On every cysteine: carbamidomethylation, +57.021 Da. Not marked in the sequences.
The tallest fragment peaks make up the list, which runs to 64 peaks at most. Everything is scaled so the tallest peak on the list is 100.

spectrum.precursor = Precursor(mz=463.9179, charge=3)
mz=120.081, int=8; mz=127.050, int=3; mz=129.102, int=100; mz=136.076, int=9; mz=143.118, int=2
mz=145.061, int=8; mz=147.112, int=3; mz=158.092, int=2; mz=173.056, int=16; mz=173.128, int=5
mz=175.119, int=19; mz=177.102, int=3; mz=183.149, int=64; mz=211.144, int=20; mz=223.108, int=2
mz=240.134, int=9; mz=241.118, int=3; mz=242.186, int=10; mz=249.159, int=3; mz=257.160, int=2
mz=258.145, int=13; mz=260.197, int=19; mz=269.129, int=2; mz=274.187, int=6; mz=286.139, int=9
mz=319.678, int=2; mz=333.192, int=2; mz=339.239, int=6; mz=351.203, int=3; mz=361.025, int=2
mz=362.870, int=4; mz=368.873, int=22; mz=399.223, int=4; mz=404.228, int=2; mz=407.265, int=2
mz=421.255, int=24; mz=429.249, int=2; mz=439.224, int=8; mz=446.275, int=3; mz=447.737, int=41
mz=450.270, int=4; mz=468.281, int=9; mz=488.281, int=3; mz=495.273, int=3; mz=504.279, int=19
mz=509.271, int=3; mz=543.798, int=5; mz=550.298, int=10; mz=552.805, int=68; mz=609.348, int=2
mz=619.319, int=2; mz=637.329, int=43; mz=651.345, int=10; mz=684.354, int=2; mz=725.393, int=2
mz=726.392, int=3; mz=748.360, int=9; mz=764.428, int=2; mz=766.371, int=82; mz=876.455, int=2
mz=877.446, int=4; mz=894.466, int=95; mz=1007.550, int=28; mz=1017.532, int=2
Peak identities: imm(F) = 120.081 | a2 = 145.061 | y1-NH3 = 158.092 | b2 = 173.056 | y1 = 175.119 | int. LP-CO = 183.149 | int. LP = 211.144 | int. LK = 242.186 | y2-NH3 = 257.160 | a3 = 258.145 | y2 = 274.187 | b3 = 286.139 | int. PLK = 339.239 | y9^3+ = 368.873 | y3-NH3 = 404.228 | y3 = 421.255 | y7-NH3^2+ = 439.224 | y7^2+ = 447.737 | int. PLKE = 468.281 | y8-H2O^2+ = 495.273 | y8^2+ = 504.279 | y9-H2O^2+ = 543.798 | y4 = 550.298 | y9^2+ = 552.805 | y10^2+ = 609.348 | y5-H2O = 619.319 | y5 = 637.329 | int. PLKESE = 684.354 | y6-H2O = 748.360 | y6 = 766.371 | y7-H2O = 876.455 | y7-NH3 = 877.446 | y7 = 894.466 | y8 = 1007.550
Potential peptides:
1. DGLPLKESEFVR (confidence 0.99)
Calculated monoisotopic mass: 1388.7300 Da
Share of listed intensity explained: 75%
From protein: Titin (TTN, Q8WZ42)
Taxon: Homo sapiens
Observed mass: 1388.732 Da
Order not fixed by the main ion series: D1-G2

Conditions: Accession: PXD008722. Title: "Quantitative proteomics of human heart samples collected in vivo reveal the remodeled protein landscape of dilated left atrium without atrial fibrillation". The analysed material came from Homo sapiens. Sample details: material: right atrium biopsy; clinical group: mitral valve regurgitation; fraction: 4. Digestion: trypsin. Acquired on Q Exactive with HCD.